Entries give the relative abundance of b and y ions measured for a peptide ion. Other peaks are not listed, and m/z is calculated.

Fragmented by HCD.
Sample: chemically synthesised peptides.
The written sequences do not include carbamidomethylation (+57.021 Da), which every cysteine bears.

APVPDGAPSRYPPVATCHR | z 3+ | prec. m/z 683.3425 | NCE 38
169.10 77 b(2)
175.12 46 y(1)
268.17 9 b(3)
312.18 5 y(2)
469.24 9 y(8)²⁺
644.29 10 y(5)
720.86 20 y(12)²⁺
743.36 3 y(6)
756.38 5 y(13)²⁺
784.89 100 y(14)²⁺
840.41 11 y(7)
842.40 32 y(15)²⁺
890.93 86 y(16)²⁺
937.47 28 y(8)
940.47 13 y(17)²⁺
1100.53 13 y(9)

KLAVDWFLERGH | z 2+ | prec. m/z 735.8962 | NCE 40
156.08 45 y(1)
213.10 35 y(2)
242.19 18 b(2)
313.22 24 b(3)
369.20 37 y(3)
412.29 10 b(4)
498.24 20 y(4)
527.32 6 b(5)
530.25 2 y(8)²⁺
611.33 35 y(5)
758.39 51 y(6)
944.47 100 y(7)
1059.50 51 y(8)
1158.57 22 y(9)
1229.61 41 y(10)
1342.69 12 y(11)

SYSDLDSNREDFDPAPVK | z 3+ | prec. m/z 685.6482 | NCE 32
147.11 16 y(1)
246.18 4 y(2)
251.10 35 b(2)
256.17 1 y(5)²⁺
338.13 5 b(3)
343.23 70 y(3)
414.27 7 y(4)
453.16 3 b(4)
511.32 100 y(5)
626.35 2 y(6)
644.32 2 y(11)²⁺
687.84 14 y(12)²⁺
745.35 17 y(13)²⁺
773.42 5 y(7)
801.89 18 y(14)²⁺
859.41 12 y(15)²⁺
888.45 1 y(8)
902.92 68 y(16)²⁺
984.45 1 y(17)²⁺
1017.49 1 y(9)

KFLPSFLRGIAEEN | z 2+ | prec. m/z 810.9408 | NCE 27
133.06 5 y(1)
262.10 4 y(2)
276.17 14 b(2)
389.25 61 b(3)
391.15 2 y(3)
462.18 4 y(4)
573.34 1 b(5)
580.35 3 b(10)²⁺
615.87 3 b(11)²⁺
616.82 16 y(11)²⁺
632.29 2 y(6)
673.36 16 y(12)²⁺
680.39 12 b(12)²⁺
720.41 2 b(6)
744.91 32 b(13)²⁺
746.89 1 y(13)²⁺
788.39 5 y(7)
901.47 5 y(8)
989.59 3 b(8)
1048.54 3 y(9)
1135.57 7 y(10)
1159.70 4 b(10)
1230.74 2 b(11)
1232.63 100 y(11)
1345.71 16 y(12)
1359.78 2 b(12)
1492.78 4 y(13)

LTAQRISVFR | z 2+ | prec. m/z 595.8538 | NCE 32
175.12 100 y(1)
215.14 50 b(2)
508.29 25 y(4)
621.37 25 y(5)
869.52 25 b(8)
1016.59 38 b(9)